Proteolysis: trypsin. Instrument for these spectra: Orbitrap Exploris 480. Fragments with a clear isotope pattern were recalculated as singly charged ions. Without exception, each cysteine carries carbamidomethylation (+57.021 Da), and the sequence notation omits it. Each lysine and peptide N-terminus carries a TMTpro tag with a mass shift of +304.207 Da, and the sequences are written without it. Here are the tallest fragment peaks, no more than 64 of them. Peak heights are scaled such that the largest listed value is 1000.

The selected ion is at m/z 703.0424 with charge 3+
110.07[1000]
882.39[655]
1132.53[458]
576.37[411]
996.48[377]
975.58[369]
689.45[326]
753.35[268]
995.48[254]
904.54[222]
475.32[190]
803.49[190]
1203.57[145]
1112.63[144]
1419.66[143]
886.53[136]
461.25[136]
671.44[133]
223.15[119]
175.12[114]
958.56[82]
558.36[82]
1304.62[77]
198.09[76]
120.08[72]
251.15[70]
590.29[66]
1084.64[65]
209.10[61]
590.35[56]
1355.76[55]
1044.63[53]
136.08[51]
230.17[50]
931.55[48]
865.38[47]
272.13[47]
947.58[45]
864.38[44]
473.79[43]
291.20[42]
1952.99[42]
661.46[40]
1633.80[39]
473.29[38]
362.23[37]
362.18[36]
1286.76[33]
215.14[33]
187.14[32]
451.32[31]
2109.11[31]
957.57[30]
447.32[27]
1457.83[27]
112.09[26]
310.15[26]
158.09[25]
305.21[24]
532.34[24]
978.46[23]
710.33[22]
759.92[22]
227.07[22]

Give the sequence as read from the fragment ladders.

The precursor appears at m/z 703.0424 with charge 3+; its neutral mass is 2106.105 Da.

For the y series, read from the C-terminus and start from water plus a proton (19.018):
y1 175.12: +156.10 = R
y? 461.25: +286.13 = residues left unassigned
y? 590.29: +129.04 = E
y? 753.35: +163.06 = Y
y? 882.39: +129.04 = E
y? 995.48: +113.09 = L/I
y? 1132.53: +137.05 = H
y? 1203.57: +71.04 = A
y? 1304.62: +101.05 = T
Taking the last y ion from MH+ leaves 802.49 = residues left unassigned

b ladder as read from the N-terminus, with a proton (1.007) as the base:
b1 362.23: +361.22 = G with the terminal +304.21
b2 475.32: +113.09 = L/I
b3 576.37: +101.05 = T
b4 689.45: +113.08 = L/I
b5 803.49: +114.04 = N
b6 904.54: +101.05 = T
b7 975.58: +71.04 = A
b8 1112.63: +137.05 = H

Combined: GLTLNTAHLEYE<286.13>R. These steps give only the mass of each gap. Mass does not tell L from I, so L stands for either.

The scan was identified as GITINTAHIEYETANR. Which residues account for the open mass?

TAN weighs 286.128, for the gap of 286.13.
Its calculated mass is 2106.103 Da, and the precursor gives 2106.105.

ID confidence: 0.99
Identified fragments:
175.12,y1
461.25,y4
590.29,y5
753.35,y6
882.39,y7
995.48,y8
1132.53,y9
1203.57,y10
1304.62,y11
362.23,b1
475.32,b2
576.37,b3
689.45,b4
803.49,b5
904.54,b6
975.58,b7
1112.63,b8
158.09,y1-NH3
272.13,y2-NH3
864.38,y7-H2O
558.36,b3-H2O
671.44,b4-H2O
886.53,b6-H2O
957.57,b7-H2O
447.32,a2
661.46,a4
947.58,a7
1084.64,a8
187.14,internal IT-CO
209.10,internal AH
215.14,internal IT
223.15,internal HI-CO
251.15,internal HI
310.15,internal TAH
110.07,imm H
112.09,imm R-NH3
136.08,imm Y
305.21,intact tag
865.38,y7-H2O+i